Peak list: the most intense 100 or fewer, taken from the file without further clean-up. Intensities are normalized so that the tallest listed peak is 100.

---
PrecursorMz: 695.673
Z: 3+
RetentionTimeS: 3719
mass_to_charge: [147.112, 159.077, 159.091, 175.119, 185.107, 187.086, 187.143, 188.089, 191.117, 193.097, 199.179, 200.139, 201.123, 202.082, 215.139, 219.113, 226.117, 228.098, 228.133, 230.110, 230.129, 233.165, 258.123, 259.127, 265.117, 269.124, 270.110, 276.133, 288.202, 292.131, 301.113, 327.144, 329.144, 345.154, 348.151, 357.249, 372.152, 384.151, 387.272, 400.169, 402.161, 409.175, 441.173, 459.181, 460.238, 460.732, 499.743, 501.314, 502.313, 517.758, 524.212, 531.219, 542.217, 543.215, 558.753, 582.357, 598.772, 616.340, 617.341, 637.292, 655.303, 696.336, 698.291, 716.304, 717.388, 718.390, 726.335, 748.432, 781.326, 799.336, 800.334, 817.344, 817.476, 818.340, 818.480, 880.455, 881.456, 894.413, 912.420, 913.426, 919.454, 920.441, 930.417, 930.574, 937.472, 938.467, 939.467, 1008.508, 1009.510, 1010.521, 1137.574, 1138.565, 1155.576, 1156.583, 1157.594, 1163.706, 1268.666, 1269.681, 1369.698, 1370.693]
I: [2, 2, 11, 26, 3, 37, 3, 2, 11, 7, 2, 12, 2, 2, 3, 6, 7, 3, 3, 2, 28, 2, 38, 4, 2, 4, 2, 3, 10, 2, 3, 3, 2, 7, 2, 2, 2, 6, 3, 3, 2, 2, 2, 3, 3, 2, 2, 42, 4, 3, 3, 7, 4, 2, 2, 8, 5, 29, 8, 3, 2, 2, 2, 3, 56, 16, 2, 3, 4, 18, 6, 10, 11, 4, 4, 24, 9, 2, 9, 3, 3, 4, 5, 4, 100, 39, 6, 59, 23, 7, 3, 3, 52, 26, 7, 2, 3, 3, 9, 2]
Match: AWSADGQTLFAGYTDNVIR (0.99)
Elemental formula: C93H137N25O30; Explained intensity: 75%; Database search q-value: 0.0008; Source protein: Small ribosomal subunit protein RACK1 (ASC1, P38011); Taxon: Saccharomyces cerevisiae; Measured neutral mass: 2083.997 Da
Annotated peaks:
159.08 → int SA
159.09 → imm W
175.12 → y1
187.14 → int TL-CO
191.12 → int FA-CO
215.14 → int TL
219.11 → int FA
230.13 → a2
258.12 → b2
259.13 → b2 iso1
265.12 → int YT
276.13 → int FAG
288.20 → y2
292.13 → int AGY
301.11 → int DGQ
327.14 → b3-H2O
329.14 → int DNV
345.15 → b3
372.15 → int ADGQ
387.27 → y3
402.16 → int DGQT
460.24 → y8-H2O++
460.73 → y8-NH3++
501.31 → y4
502.31 → y4 iso1
531.22 → b5
616.34 → y5
617.34 → y5 iso1
698.29 → b7-H2O
716.30 → b7
717.39 → y6
718.39 → y6 iso1
799.34 → b8-H2O
800.33 → b8-H2O iso1
817.34 → b8
880.46 → y7
881.46 → y7 iso1
912.42 → b9-H2O
913.43 → b9-H2O iso1
919.45 → y8-H2O
920.44 → y8-NH3
937.47 → y8
1008.51 → y9
1009.51 → y9 iso1
1010.52 → y9 iso2
1137.57 → y10-H2O
1155.58 → y10
1156.58 → y10 iso1
1157.59 → y10 iso2
1268.67 → y11
1369.70 → y12
1370.69 → y12 iso1

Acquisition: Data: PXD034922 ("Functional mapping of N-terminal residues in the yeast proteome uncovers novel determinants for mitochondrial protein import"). Material from Saccharomyces cerevisiae was analysed. Sample details: strain: BY4741; material: cells; genotype: ARD1-protein A tagged; treatment: bait Ard1p (NatA); extract: IgG affinity purification of translating ribosomes (sel-TRAP). Protein digestion was performed with trypsin. Fragmentation by HCD; spectra measured on Q Exactive.